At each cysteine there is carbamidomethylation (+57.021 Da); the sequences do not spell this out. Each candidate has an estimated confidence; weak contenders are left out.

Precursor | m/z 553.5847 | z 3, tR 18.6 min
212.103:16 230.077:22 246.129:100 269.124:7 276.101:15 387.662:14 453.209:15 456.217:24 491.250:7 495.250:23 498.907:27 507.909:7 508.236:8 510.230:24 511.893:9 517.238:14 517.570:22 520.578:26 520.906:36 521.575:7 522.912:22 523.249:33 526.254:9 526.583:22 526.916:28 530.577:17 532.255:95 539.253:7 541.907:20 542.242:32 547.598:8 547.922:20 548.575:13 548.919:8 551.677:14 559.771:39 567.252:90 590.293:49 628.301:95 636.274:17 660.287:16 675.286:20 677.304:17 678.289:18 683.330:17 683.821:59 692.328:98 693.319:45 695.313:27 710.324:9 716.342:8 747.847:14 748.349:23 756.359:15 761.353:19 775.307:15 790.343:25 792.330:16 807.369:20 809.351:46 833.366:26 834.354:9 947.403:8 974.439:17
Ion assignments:
b2-CH4SO+: 212.103
y3++: 246.129
b2+: 276.101
y3+: 491.250
y8++: 495.250
p-CH4SO+++: 532.255
y9++: 559.771
y10++: 628.301
y5-NH3+: 660.287
y11-H2O++: 683.330
y11-NH3++: 683.821
y11++: 692.328
y12-NH3++: 747.847
y12-NH3++ M+1: 748.349
y12++: 756.359
Leading candidate: M[+15.9949]QQHEQALADCRR (prob. 90%)
Modified residues: oxidation on M1 | Calculated mass: 1657.7413 Da | Explained intensity: 38% | Bonds covered: 6 of 12 | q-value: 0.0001 | Protein match: E3 ubiquitin-protein ligase CHIP (STUB1, Q9UNE7) | Organism: Homo sapiens | Measured neutral mass: 1657.732 Da

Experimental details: Sample origin: Homo sapiens. Sample conditions: health: colorectal cancer. Cleavage enzyme: trypsin. Tandem mass spectra were obtained on Q Exactive by means of HCD fragmentation.